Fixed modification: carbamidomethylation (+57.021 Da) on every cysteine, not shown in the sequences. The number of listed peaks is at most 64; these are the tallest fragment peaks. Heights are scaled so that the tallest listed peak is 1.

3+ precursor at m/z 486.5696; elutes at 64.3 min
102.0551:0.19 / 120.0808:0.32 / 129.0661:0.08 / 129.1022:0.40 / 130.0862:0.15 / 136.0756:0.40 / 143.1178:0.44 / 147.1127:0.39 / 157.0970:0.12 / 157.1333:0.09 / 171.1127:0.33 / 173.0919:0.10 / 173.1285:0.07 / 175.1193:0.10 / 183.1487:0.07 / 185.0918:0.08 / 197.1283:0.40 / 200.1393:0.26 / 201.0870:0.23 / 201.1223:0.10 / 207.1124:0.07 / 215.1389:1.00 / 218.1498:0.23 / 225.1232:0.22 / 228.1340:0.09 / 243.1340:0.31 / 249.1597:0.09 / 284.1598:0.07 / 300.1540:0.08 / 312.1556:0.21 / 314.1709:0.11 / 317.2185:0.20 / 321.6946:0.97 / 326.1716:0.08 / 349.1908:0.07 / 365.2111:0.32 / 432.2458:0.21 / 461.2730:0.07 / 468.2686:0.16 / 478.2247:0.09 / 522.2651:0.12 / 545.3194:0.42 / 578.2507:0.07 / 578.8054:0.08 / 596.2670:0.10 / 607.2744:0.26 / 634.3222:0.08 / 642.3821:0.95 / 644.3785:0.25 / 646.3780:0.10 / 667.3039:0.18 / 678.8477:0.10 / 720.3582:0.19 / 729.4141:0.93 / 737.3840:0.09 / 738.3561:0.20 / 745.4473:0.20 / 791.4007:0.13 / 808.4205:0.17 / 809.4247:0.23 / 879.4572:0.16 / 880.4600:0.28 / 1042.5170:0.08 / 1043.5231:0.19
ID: EHESLAALEEAMK
Posterior probability: 85%
Modifications: none | Error: +0.1 ppm | Explained intensity: 15% | Bond coverage: 6 of 12 | Measured neutral mass: 1456.687 Da | Residues whose order the peaks leave open: E1-L5, A11-M12
Explained peaks: 102.0551 -> a1 | 129.1022 -> y1-H2O | 130.0862 -> y1-NH3 | 147.1127 -> y1 | 349.1908 -> y3 | 578.2507 -> b5-H2O | 596.2670 -> b5 | 607.2744 -> y5 | 667.3039 -> b6 | 720.3582 -> y6 | 791.4007 -> y7
Apparently also in the isolation window: VAELYAAFEKDAK [z=3] - 171.1127 -> b2 | 218.1498 -> y2 | 300.1540 -> b3 | 461.2730 -> y4 | 737.3840 -> y6 | 808.4205 -> y7 | 879.4572 -> y8 | 1042.5170 -> y9

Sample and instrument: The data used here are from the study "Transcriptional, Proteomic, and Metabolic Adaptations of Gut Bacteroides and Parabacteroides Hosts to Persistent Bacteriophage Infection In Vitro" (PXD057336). The peptides come from proteins digested with trypsin. Tandem mass spectra were obtained on Orbitrap Exploris 480 by means of HCD fragmentation.